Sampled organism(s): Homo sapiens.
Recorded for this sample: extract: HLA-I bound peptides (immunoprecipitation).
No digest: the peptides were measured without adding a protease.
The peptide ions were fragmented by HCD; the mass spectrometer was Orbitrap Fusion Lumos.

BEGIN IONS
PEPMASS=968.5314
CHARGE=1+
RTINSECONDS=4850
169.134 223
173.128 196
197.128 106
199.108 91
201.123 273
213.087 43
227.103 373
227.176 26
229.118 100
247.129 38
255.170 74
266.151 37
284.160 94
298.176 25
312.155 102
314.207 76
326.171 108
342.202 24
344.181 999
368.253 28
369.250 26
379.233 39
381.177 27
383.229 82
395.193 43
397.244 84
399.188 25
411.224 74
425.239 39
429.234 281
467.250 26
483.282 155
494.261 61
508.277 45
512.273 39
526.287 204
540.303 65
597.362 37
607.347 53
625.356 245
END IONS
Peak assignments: 169.134 is internal PV-CO, 173.128 is a2, 197.128 is internal PV, 199.108 is internal PE-CO, 201.123 is b2, 213.087 is internal DP, 227.103 is internal PE, 227.176 is internal LL, 229.118 is y2-H2O, 247.129 is y2, 312.155 is internal DPV, 314.207 is b3, 326.171 is y3-H2O, 342.202 is internal LLD, 344.181 is y3, 411.224 is b4-H2O, 425.239 is y4-H2O, 429.234 is b4, 508.277 is b5-H2O, 526.287 is b5, 540.303 is y5, 597.362 is a6, 607.347 is b6-H2O, 625.356 is b6
Peptide candidates:
1. SLLDPVPEV (99%)
Mods: none
Chemical formula: C44H73N9O15
Mass error: +1.6 ppm
Bond coverage: 6 of 8
Protein match: Stalled ribosome sensor GCN1 (GCN1, Q92616)
Species: Homo sapiens